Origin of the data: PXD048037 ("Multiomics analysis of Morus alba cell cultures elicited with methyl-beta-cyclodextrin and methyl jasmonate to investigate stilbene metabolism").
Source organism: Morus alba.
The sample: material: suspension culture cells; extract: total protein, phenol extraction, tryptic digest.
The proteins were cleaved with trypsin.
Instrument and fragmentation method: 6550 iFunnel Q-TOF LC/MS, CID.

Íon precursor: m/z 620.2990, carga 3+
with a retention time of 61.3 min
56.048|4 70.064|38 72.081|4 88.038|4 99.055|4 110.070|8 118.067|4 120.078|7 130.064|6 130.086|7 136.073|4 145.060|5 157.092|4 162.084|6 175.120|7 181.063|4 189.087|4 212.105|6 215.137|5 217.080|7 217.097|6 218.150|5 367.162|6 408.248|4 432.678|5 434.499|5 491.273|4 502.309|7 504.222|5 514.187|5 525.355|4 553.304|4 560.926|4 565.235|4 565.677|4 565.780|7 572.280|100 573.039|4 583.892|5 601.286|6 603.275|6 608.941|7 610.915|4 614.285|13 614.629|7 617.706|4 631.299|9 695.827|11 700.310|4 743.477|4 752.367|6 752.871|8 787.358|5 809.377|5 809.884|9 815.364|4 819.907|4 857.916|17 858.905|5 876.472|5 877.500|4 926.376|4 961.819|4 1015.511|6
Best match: GSPNIEMDEHTFLVNR - high
PTMs: none | Molecular formula: C79H123N23O27S | Cleavages seen: 8 of 15 | Observed mass: 1857.875 Da
Fragment matches:
- 572.28: y14+++
- 70.06: P immonium
- 857.92: y14++
- 614.29: prec-H2O+++
- 695.83: y11++
- 631.30: y10++
- 809.88: y13++ M+1
- 110.07: H immonium
- 752.87: y12++ M+1
- 614.63: prec-NH3+++
- 565.78: y9++
- 175.12: y1+
- 120.08: F immonium
- 752.37: y12++
- 601.29: y15+++
- 809.38: y13++
- 145.06: b2+
- 72.08: V immonium